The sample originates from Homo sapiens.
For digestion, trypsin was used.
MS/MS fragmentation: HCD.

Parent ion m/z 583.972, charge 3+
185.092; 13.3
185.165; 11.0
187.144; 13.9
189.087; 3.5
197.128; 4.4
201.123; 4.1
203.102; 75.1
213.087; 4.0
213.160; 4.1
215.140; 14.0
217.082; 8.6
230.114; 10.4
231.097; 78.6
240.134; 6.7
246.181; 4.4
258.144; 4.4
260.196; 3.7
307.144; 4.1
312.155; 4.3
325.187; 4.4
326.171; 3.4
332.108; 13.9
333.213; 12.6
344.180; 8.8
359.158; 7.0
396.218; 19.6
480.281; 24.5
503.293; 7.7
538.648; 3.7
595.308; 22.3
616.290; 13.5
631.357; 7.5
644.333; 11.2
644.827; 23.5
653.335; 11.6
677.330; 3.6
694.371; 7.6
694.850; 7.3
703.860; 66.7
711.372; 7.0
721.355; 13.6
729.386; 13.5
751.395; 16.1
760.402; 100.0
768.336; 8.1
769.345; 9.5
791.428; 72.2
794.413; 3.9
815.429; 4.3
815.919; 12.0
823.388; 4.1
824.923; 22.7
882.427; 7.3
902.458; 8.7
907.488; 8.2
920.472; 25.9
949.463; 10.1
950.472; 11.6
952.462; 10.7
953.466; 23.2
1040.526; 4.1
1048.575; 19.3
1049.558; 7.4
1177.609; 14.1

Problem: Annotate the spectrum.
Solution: 246.181 = y2 +VK, 333.213 = y3 +S, 480.281 = y4 +F, 595.308 = y5 +D, 694.371 = y6 +V, 791.428 = y7 +P, 396.218 = y7^2, 920.472 = y8 +E, 1177.609 = y10 +EK, 653.335 = y11^2 +Q, 703.860 = y12^2 +T, 760.402 = y13^2 +I, 824.923 = y14^2 +E, 231.097 = b2 +TE, 344.180 = b3 +I, 902.458 = y8-H2O, 644.333 = y11-H2O^2, 644.827 = y11-NH3^2, 694.850 = y12-H2O^2, 751.395 = y13-H2O^2, 815.919 = y14-H2O^2, 213.087 = b2-H2O, 326.171 = b3-H2O, 203.102 = a2, 187.144 = int IT-CO, 197.128 = int PV, 215.140 = int IT, 230.114 = int TQ, 240.134 = int EK-H2O, 258.144 = int EK, 312.155 = int PVD, 359.158 = int TQE

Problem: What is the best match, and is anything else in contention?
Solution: TEITQEKEPVDFSVK
Match probability: 0.99